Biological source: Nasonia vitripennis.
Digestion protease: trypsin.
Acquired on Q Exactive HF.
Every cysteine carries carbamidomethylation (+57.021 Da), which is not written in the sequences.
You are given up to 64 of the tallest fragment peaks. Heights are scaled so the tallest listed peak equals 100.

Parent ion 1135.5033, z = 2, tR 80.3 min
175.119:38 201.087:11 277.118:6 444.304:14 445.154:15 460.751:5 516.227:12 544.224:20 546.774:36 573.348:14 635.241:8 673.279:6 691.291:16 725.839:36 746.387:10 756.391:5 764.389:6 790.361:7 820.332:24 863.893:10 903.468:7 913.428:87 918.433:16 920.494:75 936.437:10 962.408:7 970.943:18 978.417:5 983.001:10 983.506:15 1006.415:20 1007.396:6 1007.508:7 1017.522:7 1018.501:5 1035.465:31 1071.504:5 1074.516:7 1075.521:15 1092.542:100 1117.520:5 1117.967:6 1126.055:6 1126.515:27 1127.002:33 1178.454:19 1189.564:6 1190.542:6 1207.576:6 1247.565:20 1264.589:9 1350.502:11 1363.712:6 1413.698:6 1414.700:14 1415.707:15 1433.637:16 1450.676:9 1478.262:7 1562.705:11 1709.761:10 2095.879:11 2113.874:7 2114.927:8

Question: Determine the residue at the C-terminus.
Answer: R, arginine.

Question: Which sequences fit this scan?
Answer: AEEDVFEWGDGDFAEELRR (high)

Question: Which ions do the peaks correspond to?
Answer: y1 = 175.119; b2 = 201.087; FE internal = 277.118; y3 = 444.304; b4 = 445.154; a5 = 516.227; b5 = 544.224; y9++ = 546.774; y4 = 573.348; b6-H2O = 673.279; b6 = 691.291; y12++ = 725.839; y6-NH3 = 756.391; y13++ = 790.361; b7 = 820.332; y14++ = 863.893; y7-NH3 = 903.468; y15++ = 913.428; y7 = 920.494; y16++ = 970.943; a8 = 978.417; b8 = 1006.415; y8-NH3 = 1018.501; y17++ = 1035.465; y9-NH3 = 1075.521; y9 = 1092.542; b10 = 1178.454; y10-H2O = 1189.564; y10-NH3 = 1190.542; y10 = 1207.576; y11-NH3 = 1247.565; y11 = 1264.589; b12 = 1350.502; y12-NH3 = 1433.637; y12 = 1450.676; y14-NH3 = 1709.761; b18 = 2095.879

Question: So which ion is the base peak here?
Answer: mz=1092.542; ion=y9; description=the last 9 residues (GDFAEELRR), charge 1+

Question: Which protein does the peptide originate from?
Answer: Protein disulfide-isomerase (A0A7M7G183), residues 22 to 40.